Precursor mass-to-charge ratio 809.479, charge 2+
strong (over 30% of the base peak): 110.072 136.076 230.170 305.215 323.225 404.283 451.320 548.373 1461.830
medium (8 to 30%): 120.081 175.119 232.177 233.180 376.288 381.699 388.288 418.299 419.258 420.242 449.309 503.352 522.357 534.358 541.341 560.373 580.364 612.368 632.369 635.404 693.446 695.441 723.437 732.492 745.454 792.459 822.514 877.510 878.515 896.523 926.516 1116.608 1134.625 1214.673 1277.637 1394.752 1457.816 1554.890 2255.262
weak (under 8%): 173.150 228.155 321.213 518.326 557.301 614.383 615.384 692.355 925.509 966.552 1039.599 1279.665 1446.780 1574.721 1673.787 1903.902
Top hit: [TMTpro]-VVGYW[Oxidation]IEK[TMTpro], probable
Molecular formula: C65[13C]14H122N12[15N]4O19 | Matched intensity: 35% | Bonds covered: 7 of 7 | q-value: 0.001 | Organism: Python bivittatus | Observed mass: 1616.943 Da | Order not fixed by the main ion series: none
Assignments: 451.320 (y1); 580.364 (y2); 693.446 (y3); 1214.673 (y7); 404.283 (b1); 503.352 (b2); 560.373 (b3); 723.437 (b4); 925.509 (b5); 877.510 (y4-H2O); 376.288 (a1); 695.441 (a4); 136.076 (imm Y); 305.215 (intact tag)

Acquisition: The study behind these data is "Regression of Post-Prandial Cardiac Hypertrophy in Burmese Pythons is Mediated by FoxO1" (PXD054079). The sample was sourced from Python bivittatus. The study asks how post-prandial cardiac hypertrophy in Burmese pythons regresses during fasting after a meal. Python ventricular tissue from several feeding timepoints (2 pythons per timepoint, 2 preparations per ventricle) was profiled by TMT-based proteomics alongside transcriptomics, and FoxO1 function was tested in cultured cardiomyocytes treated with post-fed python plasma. Sample conditions: material: heart ventricle tissue; mixed: pooled feeding timepoints (TMT multiplex). The enzyme used for digestion was trypsin. Run on Q Exactive HF-X. Note that fragments of known charge are reported as if singly charged.